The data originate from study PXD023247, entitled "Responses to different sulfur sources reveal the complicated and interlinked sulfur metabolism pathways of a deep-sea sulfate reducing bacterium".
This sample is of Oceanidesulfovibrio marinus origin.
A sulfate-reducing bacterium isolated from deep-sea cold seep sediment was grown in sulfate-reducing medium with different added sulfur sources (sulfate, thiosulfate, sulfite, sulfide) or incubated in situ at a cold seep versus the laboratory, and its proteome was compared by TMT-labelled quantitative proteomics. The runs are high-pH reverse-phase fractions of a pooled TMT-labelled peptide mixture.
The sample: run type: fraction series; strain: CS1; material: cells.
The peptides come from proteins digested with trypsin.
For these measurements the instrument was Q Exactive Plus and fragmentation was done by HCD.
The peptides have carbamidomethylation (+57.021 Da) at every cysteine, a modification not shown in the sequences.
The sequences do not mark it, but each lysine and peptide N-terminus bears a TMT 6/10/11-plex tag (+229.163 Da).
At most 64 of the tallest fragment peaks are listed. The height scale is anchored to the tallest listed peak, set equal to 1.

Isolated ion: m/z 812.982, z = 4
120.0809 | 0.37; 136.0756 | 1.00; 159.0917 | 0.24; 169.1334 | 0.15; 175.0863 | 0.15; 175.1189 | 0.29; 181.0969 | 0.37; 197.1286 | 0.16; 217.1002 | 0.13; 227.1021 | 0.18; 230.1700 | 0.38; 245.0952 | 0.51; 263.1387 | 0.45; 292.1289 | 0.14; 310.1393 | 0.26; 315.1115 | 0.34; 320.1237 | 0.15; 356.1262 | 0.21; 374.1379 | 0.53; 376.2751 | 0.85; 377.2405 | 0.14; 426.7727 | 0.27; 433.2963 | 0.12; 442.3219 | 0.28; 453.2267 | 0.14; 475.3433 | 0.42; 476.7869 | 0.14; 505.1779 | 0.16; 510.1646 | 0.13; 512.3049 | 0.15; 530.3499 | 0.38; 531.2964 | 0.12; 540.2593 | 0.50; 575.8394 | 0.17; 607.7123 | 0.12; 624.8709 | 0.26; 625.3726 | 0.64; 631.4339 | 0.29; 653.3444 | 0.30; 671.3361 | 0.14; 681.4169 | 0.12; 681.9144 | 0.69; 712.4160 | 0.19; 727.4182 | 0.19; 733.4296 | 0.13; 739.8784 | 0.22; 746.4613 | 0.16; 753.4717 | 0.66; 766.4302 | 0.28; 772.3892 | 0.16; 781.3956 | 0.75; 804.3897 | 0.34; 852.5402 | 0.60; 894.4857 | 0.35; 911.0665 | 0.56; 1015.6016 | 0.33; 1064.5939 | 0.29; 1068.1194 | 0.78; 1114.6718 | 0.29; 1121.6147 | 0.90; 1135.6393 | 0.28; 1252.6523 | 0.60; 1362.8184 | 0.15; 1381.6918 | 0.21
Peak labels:
376.2751  y1
475.3433  y2
631.4339  y4
746.4613  y5
911.0665  y13^2
607.7123  y13^3
1068.1194  y16^2
712.4160  y16^3
442.3219  b2
753.4717  b5
852.5402  b6
1015.6016  b7
1114.6718  b8
315.1115  internal PGC
681.4169  internal PKPE
136.0756  imm(Y)
230.1700  tag ion
Proposed peptide: VIPVDVYVPGCPPKPEAIIDGVVK (90%)
Modified residues: only the fixed ones | Molecular formula: C143[13C]12H253N30[15N]3O39S | Monoisotopic mass: 3247.8863 Da | Share of listed intensity explained: 35% | Bond coverage: 10 of 23 | Species: Oceanidesulfovibrio marinus | Precursor neutral mass: 3247.899 Da | Residues the ladder does not order: V1-I2, P3-D5, P9-C11, P12-I19, G21-V22